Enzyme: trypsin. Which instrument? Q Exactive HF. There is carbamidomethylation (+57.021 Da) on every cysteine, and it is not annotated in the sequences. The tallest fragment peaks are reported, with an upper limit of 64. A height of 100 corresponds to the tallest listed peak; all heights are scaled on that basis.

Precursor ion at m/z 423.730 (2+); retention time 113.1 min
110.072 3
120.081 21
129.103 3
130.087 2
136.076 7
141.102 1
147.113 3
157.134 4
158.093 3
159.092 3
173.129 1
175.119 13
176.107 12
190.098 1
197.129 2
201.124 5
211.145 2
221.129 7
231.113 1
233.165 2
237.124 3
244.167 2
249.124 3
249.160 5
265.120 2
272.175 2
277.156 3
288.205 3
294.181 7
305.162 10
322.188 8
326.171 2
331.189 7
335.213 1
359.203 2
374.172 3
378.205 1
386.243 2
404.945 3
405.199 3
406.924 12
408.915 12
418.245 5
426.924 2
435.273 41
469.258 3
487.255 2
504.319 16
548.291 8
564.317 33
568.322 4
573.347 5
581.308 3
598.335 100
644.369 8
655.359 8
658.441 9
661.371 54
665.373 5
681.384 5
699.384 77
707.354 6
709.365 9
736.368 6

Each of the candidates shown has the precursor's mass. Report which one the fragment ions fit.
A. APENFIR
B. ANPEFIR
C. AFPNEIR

The answer is B. Count of matched b and y ions: 3 for A, 6 for B and 2 for C.

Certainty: 0.98
Peaks accounted for: 120.081 imm(F); 158.093 a2; 175.119 y1; 288.205 y2; 331.189 y5^2; 374.172 PEF internal; 418.245 y3-17; 435.273 y3; 487.255 PEFI internal; 564.317 y4; 661.371 y5